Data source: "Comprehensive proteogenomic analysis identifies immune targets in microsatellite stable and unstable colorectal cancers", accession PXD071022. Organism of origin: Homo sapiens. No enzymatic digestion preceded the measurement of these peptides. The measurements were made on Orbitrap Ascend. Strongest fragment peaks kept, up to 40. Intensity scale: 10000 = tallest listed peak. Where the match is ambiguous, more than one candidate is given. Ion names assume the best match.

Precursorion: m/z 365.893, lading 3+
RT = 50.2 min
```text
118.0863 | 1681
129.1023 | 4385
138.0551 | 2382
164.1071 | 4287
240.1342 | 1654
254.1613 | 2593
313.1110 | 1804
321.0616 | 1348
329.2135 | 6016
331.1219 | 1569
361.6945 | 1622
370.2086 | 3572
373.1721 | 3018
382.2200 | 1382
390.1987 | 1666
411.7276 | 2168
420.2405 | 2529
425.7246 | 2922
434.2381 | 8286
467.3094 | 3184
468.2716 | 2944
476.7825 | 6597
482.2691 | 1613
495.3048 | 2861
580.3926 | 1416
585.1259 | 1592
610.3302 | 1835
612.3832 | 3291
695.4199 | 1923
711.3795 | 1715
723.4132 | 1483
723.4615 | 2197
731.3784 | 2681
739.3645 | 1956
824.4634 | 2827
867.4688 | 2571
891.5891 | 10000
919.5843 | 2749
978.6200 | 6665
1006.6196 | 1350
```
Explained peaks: 254.1613 (b2 +RP); 723.4615 (b6); 919.5843 (b8 +PV); 1006.6196 (b9 +S); 495.3048 (b9-NH3 2+); 891.5891 (a8); 978.6200 (a9)
Top hit: RPSLLRPVSA (65%); else KKKPGPRVEG (15%); else none of these (20%)
Precursor neutral mass: 1094.657 Da